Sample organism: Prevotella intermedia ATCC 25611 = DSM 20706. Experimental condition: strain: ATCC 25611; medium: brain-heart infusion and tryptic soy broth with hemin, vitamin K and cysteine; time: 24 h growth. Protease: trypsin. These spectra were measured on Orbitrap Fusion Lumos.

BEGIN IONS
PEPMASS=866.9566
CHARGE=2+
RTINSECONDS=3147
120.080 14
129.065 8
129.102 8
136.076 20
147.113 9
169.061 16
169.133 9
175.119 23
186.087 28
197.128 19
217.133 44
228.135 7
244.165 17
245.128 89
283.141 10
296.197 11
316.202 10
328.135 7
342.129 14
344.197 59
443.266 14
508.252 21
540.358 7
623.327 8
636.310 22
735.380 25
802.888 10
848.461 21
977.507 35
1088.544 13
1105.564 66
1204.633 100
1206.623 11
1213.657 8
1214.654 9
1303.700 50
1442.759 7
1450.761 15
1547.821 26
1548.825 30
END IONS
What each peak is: {"175.119": "y1 +R", "508.252": "y4 +GFE", "636.310": "y5 +Q", "735.380": "y6 +V", "848.461": "y7 +L", "977.507": "y8 +E", "1105.564": "y9 +Q", "1204.633": "y10 +V", "1303.700": "y11 +V", "1450.761": "y12 +F", "1547.821": "y13 +P", "186.087": "b2 +GQ", "283.141": "b3 +P", "1088.544": "y9-NH3", "169.061": "b2-NH3", "217.133": "internal-PF-CO", "228.135": "internal-VQ", "245.128": "internal-PF", "344.197": "internal-PFV", "443.266": "internal-PFVV", "120.080": "imm F", "1548.825": "y13 iso1"}
Candidates, best first: {"GQPFVVQELVQGFER": "99%"}
Modifications: none; Calculated monoisotopic mass: 1731.8944 Da; Error: +2.4 ppm; Matched intensity: 79%; Cleavages seen: 11 of 14; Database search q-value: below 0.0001